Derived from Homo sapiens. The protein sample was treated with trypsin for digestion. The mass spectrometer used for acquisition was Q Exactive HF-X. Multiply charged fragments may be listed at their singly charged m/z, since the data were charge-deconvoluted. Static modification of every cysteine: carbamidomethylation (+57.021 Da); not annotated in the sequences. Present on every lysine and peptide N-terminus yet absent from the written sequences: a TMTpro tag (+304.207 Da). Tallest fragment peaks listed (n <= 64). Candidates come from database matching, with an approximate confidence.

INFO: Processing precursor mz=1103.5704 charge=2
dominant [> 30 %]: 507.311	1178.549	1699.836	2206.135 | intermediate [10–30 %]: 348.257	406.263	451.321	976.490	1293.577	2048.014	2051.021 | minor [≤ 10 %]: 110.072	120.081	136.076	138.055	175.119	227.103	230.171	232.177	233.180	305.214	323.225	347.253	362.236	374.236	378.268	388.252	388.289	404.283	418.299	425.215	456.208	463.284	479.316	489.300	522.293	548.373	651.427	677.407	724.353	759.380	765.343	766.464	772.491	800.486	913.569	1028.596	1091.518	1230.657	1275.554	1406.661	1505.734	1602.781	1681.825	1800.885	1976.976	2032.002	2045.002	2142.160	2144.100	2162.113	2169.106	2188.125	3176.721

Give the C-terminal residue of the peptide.
That is arginine (R).

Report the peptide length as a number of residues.
Number of residues: 17.

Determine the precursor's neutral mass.
Using (m/z − 1.00728) × 2, the mass is 2205.126 Da.

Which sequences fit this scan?
1. TTPPVLDSDGSFFLYSR (0.99)

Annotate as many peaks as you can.
imm F: 120.081
imm Y: 136.076
y1: 175.119
intact tag: 305.214
a1: 378.268
b1: 406.263
y3: 425.215
a2: 479.316
b2-18: 489.300
b2: 507.311
int(PPVLD): 522.293
a5: 772.491
b5: 800.486
b6: 913.569
y8: 976.490
b7: 1028.596
y9: 1091.518
y10: 1178.549
b9: 1230.657
y11: 1293.577
y12: 1406.661
y13: 1505.734
y14: 1602.781
y15-18: 1681.825
y15: 1699.836
y16: 1800.885
p: 2206.135

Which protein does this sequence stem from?
Immunoglobulin heavy constant gamma 4 (IGHG4, P01861), residues 273 to 289.